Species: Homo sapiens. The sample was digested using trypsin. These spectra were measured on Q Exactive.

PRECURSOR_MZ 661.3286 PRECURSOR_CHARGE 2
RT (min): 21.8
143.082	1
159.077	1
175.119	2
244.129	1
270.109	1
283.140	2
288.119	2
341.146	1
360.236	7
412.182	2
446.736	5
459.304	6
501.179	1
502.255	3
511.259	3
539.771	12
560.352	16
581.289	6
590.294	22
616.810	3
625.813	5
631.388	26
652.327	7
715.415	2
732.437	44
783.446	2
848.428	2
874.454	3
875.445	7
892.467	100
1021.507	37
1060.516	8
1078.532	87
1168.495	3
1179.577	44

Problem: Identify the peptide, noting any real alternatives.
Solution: AATGEC[+57.0215]TATVGKR
Conf.: confident, 99%

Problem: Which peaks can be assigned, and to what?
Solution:
m/z 892.467: y8
m/z 1078.532: y10
m/z 1179.577: y11
m/z 732.437: y7
m/z 1021.507: y9
m/z 631.388: y6
m/z 590.294: y11^2
m/z 560.352: y5
m/z 539.771: y10^2
m/z 1060.516: y10-H2O
m/z 875.445: y8-NH3
m/z 652.327: p-H2O^2
m/z 360.236: y3
m/z 581.289: y11-H2O^2
m/z 459.304: y4
m/z 446.736: y8^2
m/z 625.813: y12^2
m/z 511.259: y9^2
m/z 874.454: y8-H2O
m/z 502.255: y9-H2O^2
m/z 616.810: y12-H2O^2
m/z 175.119: y1
m/z 288.119: internal-TGE
m/z 715.415: y7-NH3
m/z 283.140: b4-H2O
m/z 412.182: b5-H2O
m/z 244.129: b3
m/z 143.082: b2
m/z 159.077: internal-TG
m/z 270.109: internal-TGE-H2O

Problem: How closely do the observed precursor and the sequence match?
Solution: The theoretical m/z is 661.3301, which gives an error of -2.2 ppm.

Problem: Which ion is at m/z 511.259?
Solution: Ion: y9^2. m/z: 511.259. Corresponds to the last 9 residues (ECTATVGKR), charge 2+.

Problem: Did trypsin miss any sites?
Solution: 1, C-terminal to K12.

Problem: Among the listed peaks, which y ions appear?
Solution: y1, y3, y4, y5, y6, y7, y8, y9, y10, y11 and y12.